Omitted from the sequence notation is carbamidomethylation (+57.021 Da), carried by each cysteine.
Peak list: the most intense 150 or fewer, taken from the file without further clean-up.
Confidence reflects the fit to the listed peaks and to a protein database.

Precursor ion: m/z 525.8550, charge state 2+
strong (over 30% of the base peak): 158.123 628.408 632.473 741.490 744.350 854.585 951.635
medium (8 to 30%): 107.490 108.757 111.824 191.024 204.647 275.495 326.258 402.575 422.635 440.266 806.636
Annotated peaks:
y5+: 628.408
y6+ +I: 741.490
y7+ +L: 854.585
y8+ +P: 951.635
Candidate peptides:
#1 VPLILNLIR (confidence 0.99)
Modifications: none
Formula: C50H91N13O11
Theoretical neutral mass: 1049.6961 Da
Precursor error: -0.6 ppm
Matched intensity: 36%
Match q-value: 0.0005
Protein match: Mediator of RNA polymerase II transcription subunit 1 (MED1, Q15648)
Taxon: Homo sapiens
Order not fixed by the main ion series: L5-R9

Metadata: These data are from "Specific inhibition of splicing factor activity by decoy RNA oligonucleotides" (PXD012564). Derived from Homo sapiens. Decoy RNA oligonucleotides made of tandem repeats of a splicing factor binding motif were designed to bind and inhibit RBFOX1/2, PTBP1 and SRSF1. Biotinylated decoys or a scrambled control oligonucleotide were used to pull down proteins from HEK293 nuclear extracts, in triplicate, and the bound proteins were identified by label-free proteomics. Conditions of this sample: strain: HEK293; material: nuclear extract; extract: biotinylated RNA oligonucleotide pull-down. Proteolysis was carried out with trypsin. The data come from Q Exactive. Peaks come from MaxQuant's processed lists, in which most multiply charged fragments are given as 1+.